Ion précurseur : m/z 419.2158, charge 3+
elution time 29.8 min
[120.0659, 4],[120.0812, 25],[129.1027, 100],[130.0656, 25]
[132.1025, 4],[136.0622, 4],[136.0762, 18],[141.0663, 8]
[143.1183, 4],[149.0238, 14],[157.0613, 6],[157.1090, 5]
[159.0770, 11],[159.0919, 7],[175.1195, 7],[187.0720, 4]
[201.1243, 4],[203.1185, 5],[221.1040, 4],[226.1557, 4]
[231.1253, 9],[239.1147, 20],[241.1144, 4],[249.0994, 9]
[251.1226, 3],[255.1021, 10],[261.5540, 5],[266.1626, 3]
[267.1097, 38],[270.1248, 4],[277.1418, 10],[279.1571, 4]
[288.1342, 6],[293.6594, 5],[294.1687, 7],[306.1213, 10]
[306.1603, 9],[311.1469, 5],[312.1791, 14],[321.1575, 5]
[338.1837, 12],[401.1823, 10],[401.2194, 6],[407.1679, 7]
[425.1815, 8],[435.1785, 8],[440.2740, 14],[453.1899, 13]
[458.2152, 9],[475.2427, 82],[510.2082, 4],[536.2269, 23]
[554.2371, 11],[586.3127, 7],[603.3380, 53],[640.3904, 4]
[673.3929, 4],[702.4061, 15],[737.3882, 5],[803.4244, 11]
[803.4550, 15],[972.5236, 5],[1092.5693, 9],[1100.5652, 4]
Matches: {"HEWTVKHRY": "99%"}
PTMs: none | Mass error: -0.2 ppm | Matched intensity: 48% | Backbone bonds with an ion: 6 of 8 | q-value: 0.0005 | Protein: Nischarin (NISCH, Q9Y2I1) | Position in protein: 42-50 | Taxon: Homo sapiens | Order not fixed by the main ion series: H1-E2, R8-Y9
What each peak is: 338.18 = y2; 475.24 = y3; 603.34 = y4; 702.41 = y5; 803.46 = y6; 267.11 = b2; 453.19 = b3; 554.24 = b4; 321.16 = y2-NH3; 458.22 = y3-NH3; 586.31 = y4-NH3; 293.66 = y4-NH3++; 1100.57 = y8-H2O; 249.10 = b2-H2O; 435.18 = b3-H2O; 536.23 = b4-H2O; 239.11 = a2; 201.12 = internal-TV; 266.16 = internal-KH; 270.12 = internal-WT-H2O; 288.13 = internal-WT; 294.17 = internal-HR; 136.08 = imm. Y; 159.09 = imm. W

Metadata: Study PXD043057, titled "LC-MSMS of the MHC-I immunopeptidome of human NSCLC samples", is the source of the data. The biological source of the sample is Homo sapiens. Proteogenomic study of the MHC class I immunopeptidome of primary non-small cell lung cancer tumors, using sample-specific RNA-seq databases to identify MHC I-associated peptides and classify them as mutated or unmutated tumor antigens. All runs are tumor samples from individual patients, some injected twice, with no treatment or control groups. Frozen tumor tissue homogenized in CHAPS lysis buffer; MHC I complexes immunoprecipitated with W6/32 antibody beads, acid-eluted, peptides desalted on C18 stage tips; label-free nanoLC-MS/MS (C18, positive mode) on Q Exactive HF or Orbitrap Exploris 480. Experimental condition: material: lung tumor tissue; clinical group: non-small cell lung carcinoma; extract: MHC class I immunoprecipitation (W6/32), eluted peptides. Which protease was used? None; the peptides were measured undigested.